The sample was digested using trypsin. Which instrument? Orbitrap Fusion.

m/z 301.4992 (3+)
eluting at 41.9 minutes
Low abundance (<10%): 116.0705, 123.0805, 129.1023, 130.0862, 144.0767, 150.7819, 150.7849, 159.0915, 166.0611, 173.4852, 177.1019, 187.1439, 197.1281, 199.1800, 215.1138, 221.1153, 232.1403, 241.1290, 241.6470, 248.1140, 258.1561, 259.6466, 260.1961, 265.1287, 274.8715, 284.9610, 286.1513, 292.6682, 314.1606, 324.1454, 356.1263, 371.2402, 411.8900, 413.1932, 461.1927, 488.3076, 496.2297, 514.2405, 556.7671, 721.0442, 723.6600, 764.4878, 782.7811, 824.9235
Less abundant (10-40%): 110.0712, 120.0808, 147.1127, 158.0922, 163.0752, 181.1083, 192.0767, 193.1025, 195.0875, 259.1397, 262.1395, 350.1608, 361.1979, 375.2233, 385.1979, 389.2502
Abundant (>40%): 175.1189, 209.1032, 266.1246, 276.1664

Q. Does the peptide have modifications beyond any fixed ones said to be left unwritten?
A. Negative.

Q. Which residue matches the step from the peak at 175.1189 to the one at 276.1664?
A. The spacing of 101.0475 matches threonine (T), whose residue mass is 101.0477.

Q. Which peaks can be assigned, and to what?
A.
- y1 +R, 175.12
- y2 +T, 276.17
- y3 +L, 389.25
- b2 +AH, 209.10
- b3 +G, 266.12
- b4 +F, 413.19
- b5 +T, 514.24
- y1-NH3, 158.09
- y2-H2O, 258.16
- y2-NH3, 259.14
- y3-H2O, 371.24
- b3-H2O, 248.11
- b5-H2O, 496.23
- a2, 181.11
- a4, 385.20
- int(HG), 195.09
- Imm-H, 110.07
- Imm-F, 120.08

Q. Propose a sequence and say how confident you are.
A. AHGFTLTR
Probability: 99%